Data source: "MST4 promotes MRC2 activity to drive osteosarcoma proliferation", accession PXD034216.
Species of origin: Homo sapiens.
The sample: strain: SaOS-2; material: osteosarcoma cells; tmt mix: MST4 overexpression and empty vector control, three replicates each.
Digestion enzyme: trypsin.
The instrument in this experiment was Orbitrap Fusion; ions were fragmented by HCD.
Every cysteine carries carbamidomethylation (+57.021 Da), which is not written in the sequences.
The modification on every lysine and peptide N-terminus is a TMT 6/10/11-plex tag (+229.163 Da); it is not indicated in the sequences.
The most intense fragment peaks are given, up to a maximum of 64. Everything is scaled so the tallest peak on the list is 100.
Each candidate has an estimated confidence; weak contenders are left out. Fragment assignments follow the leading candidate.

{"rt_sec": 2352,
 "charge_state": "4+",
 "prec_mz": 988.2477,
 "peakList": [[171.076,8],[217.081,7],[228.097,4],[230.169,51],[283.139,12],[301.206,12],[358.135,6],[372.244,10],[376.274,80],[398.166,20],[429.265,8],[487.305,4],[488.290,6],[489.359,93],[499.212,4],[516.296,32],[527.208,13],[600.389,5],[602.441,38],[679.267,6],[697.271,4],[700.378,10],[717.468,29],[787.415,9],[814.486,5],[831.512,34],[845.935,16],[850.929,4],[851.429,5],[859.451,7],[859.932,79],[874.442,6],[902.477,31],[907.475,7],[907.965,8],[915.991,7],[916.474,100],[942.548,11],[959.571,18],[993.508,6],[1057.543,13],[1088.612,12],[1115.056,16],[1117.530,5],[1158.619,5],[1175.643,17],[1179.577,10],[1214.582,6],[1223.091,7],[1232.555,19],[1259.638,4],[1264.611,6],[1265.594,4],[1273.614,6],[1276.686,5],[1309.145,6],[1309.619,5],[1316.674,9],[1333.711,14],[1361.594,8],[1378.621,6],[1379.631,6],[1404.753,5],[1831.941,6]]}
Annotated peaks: 376.274 y1 | 489.359 y2 | 602.441 y3 | 717.468 y4 | 831.512 y5 | 959.571 y6 | 1088.612 y7 | 1175.643 y8 | 1276.686 y9 | 1333.711 y10 | 1404.753 y11 | 301.206 b1 | 372.244 b2 | 429.265 b3 | 516.296 b4 | 700.378 b6 | 787.415 b7 | 874.442 b8 | 1117.530 b10 | 1232.555 b11 | 1361.594 b12 | 859.932 b13^2+ | 1831.941 b14 | 916.474 b14^2+ | 993.508 b16^2+ | 1057.543 b17^2+ | 1115.056 b18^2+ | 1179.577 b19^2+ | 1223.091 b20^2+ | 1273.614 b21^2+ | 814.486 y5-NH3 | 942.548 y6-NH3 | 1158.619 y8-NH3 | 1316.674 y10-NH3 | 850.929 b13-H2O^2+ | 907.475 b14-H2O^2+ | 907.965 b14-NH3^2+ | 1214.582 b20-NH3^2+ | 1264.611 b21-H2O^2+ | 217.081 int(ES) | 283.139 int(PGQ) | 358.135 int(QND) | 398.166 int(PGQD) | 487.305 int(EK) | 527.208 int(PGQDE) | 600.389 int(EKL) | 230.169 cleaved tag | 851.429 b13-H2O^2+ 13C
Candidate peptides:
  AAGSPSSSDQDEKLPGQDESTAGTSEQNDILK - 0.99
Modified residues: only the fixed ones
Precursor error: -0.7 ppm
Matched intensity: 88%
Bond coverage: 28 of 31
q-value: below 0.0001
Taxon: Homo sapiens
Order not shown by the fragments: P5-S6, D9-Q10, P15-G16